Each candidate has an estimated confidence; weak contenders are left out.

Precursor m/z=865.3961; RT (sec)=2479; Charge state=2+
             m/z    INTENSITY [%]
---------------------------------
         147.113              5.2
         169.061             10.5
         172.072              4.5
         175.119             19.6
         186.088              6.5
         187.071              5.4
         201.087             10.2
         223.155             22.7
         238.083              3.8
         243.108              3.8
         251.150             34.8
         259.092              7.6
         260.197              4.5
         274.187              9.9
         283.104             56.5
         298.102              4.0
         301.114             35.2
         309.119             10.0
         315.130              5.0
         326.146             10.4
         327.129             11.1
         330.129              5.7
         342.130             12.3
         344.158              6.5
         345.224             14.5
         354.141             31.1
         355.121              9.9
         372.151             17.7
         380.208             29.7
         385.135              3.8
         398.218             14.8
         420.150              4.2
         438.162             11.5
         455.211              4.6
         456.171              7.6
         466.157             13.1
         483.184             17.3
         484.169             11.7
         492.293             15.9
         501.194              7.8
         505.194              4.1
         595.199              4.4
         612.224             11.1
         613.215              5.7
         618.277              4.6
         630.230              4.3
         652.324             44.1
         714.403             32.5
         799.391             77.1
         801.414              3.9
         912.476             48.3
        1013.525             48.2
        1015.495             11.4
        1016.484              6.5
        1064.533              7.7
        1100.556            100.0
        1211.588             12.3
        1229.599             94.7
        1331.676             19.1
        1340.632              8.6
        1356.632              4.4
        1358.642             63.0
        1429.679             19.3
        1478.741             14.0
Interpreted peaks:
y1: 175.12
y2: 274.19
y3: 345.22
y4: 492.29
y5: 652.32
y6: 799.39
y7: 912.48
y8: 1013.53
y9: 1100.56
y10: 1229.60
y11: 1358.64
y12: 1429.68
b2: 187.07
b3: 301.11
b4: 372.15
b5: 501.19
b6: 630.23
y10-H2O: 1211.59
y11-H2O: 1340.63
b2-H2O: 169.06
b3-H2O: 283.10
b4-H2O: 354.14
b4-NH3: 355.12
b5-H2O: 483.18
b5-NH3: 484.17
b6-H2O: 612.22
b6-NH3: 613.22
a4: 344.16
GN internal: 172.07
NA internal: 186.09
AE internal: 201.09
GNA internal: 243.11
EE internal: 259.09
NAE internal: 315.13
AEE internal: 330.13
Suggested sequence: EGNAEESTLFC(+57.02)FAVR
Certainty: 99%
Other possibilities: none found
Mods: carbamidomethylation on C11; Chemical formula: C74H112N20O26S; Calculated mass: 1728.7777 Da; Precursor error: -0.1 ppm; Residues the ladder does not order: E1-G2
Likely interfering peptide: HLFPDEYIPEDILK, 2+, precursor 864.95. Ions: y1 147.11, b2 251.15, y2 260.20, b3 398.22, y6 714.40, b8 1015.50, y11 1331.68, y12 1478.74

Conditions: The sample comes from Homo sapiens. Sample conditions: run type: fraction series; strain: Hep3B; material: cells; health: hepatocellular carcinoma; method: Q Exactive, data-dependent LC-MS/MS; fraction: fraction 6. Fragmentation technique: HCD.